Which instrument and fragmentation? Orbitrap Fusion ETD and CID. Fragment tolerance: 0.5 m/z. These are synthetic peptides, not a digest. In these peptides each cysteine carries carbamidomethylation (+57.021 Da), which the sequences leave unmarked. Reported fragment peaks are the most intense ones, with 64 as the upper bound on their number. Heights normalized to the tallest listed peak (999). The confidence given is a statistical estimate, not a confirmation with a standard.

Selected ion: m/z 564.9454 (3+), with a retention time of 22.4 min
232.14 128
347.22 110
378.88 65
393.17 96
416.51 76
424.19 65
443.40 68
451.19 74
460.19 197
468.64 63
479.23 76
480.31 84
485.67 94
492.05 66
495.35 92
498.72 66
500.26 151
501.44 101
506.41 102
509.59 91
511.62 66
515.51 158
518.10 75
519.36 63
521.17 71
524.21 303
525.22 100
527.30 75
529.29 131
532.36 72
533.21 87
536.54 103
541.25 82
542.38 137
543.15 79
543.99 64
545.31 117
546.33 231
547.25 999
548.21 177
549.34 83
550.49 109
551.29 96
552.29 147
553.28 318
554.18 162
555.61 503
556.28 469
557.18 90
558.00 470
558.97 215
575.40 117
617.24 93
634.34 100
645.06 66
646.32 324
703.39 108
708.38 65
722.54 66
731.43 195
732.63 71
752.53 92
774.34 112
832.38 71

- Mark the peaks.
  232.14 (y2 +GR), 347.22 (y3 +D), 547.25 (y5 +SL), 646.32 (y6 +V), 774.34 (y7 +Q), 575.40 (b5), 703.39 (b6 +Q), 832.38 (b7 +E), 524.21 (b9++ +SQ), 617.24 (b11++ +VS), 731.43 (b13++ +LD), 529.29 (y5-H2O), 460.19 (y4 or b8++), 548.21 (y5 M+1)

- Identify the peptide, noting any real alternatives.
  PKYDAQESQVSLDGR
How sure: 99%

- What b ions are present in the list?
  b5, b6, b7, b9, b11 and b13.

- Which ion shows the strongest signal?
  The peak at m/z 547.25 comes from y5, that is, the last 5 residues (SLDGR), charge 1+.